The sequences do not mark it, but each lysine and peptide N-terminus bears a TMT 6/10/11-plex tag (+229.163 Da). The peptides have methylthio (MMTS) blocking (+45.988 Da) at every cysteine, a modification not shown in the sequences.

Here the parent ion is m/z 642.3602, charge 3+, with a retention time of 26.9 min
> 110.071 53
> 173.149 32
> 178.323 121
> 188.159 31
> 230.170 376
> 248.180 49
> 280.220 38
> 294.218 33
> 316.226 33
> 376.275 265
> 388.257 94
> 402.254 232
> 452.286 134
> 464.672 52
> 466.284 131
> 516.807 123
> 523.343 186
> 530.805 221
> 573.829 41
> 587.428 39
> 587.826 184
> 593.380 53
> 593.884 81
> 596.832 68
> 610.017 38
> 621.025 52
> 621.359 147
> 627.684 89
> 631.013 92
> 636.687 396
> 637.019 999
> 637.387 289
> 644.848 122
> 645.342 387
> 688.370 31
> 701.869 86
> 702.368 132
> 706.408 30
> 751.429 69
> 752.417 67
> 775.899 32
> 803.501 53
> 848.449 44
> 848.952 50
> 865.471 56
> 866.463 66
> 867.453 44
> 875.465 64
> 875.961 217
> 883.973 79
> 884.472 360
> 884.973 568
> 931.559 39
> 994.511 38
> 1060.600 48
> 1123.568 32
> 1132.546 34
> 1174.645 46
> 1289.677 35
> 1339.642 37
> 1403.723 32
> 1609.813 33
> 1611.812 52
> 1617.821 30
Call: KSEQENNNFK
Chance of being right: 99%
PTMs: only the fixed ones
Formula: C75[13C]12H140N19[15N]3O26
Share of listed intensity explained: 40%
From protein: Microtubule-associated protein (Map4, A0A0G2JFH2)
Residues: 782-791
Organism: Mus musculus
Stretches of unproven order: S2-E3
What each peak is: 636.687 is precursor-NH3^3+ | 230.170 is whole tag | 637.387 is y3 | 376.275 is y1 | 402.254 is b3^2+ | 530.805 is b5^2+ | 523.343 is y2 | 587.826 is b6^2+ | 702.368 is b8^2+ isotope | 466.284 is b4^2+ | 644.848 is b7^2+ | 701.869 is b8^2+ | 751.429 is y4 | 865.471 is y5 | 803.501 is b3 | 1060.600 is b5 | 1174.645 is b6 | 848.449 is y5-NH3 | 587.428 is b1 | 931.559 is b4 | 994.511 is y6 | 294.218 is b1^2+

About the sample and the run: Sample species: Mus musculus. Sample conditions: strain: C57BL/6J; material: quadriceps muscle; extract: TiO2 phosphopeptide enrichment (acetyl-lysine flow-through); sex: female; mixed groups: young, aged, aged + Corylin, pooled reference. Protein cleavage by trypsin. Instrument: Orbitrap Fusion Lumos.